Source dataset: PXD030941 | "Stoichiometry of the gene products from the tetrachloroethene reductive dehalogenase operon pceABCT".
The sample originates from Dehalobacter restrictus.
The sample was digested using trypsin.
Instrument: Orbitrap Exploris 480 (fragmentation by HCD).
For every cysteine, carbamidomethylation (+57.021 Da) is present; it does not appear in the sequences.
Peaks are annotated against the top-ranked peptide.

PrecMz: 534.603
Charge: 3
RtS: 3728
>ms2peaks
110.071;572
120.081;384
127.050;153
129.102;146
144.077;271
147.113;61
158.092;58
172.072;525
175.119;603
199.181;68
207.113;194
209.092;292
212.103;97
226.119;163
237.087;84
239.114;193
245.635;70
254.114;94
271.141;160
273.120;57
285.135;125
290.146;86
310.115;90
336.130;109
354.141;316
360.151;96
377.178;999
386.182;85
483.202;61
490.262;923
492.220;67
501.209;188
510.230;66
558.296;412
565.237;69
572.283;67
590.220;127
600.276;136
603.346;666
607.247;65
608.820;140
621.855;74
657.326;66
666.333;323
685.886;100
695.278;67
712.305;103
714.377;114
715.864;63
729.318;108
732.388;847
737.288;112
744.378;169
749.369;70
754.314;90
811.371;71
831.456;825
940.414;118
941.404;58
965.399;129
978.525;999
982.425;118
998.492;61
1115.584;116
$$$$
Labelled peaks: y(1) +R = 175.119 | y(2) +D = 290.146 | y(3) +S = 377.178 | y(4) +L = 490.262 | y(4)++ = 245.635 | y(5) +L = 603.346 | y(6) +E = 732.388 | y(7) +V = 831.456 | y(8) +F = 978.525 | y(9) +H = 1115.584 | y(9)++ = 558.296 | y(10)++ +T = 608.820 | y(11)++ +D = 666.333 | y(12)++ +V = 715.864 | y(13)++ +G = 744.378 | b(2) +NG = 172.072 | b(3) +V = 271.141 | y(1)-NH3 = 158.092 | y(2)-NH3 = 273.120 | y(3)-NH3 = 360.151 | y(6)-H2O = 714.377 | y(11)-H2O++ = 657.326 | b(3)-NH3 = 254.114 | b(6)-NH3 = 607.247 | b(7)-NH3 = 754.314 | b(9)-NH3 = 982.425 | a(2) = 144.077 | int. TH = 239.114 | int. HF = 285.135 | int. DTH-H2O = 336.130 | int. DTH = 354.141 | int. THF = 386.182 | int. DTHF = 501.209 | immonium H = 110.071 | immonium F = 120.081
Peptide: NGVDTHFVELLSDR 0.99
Molecular formula: C69H108N20O24 | Intensity explained: 78% | Bonds covered: 13 of 13 | Measured neutral mass: 1600.787 Da | Residues the ladder does not order: none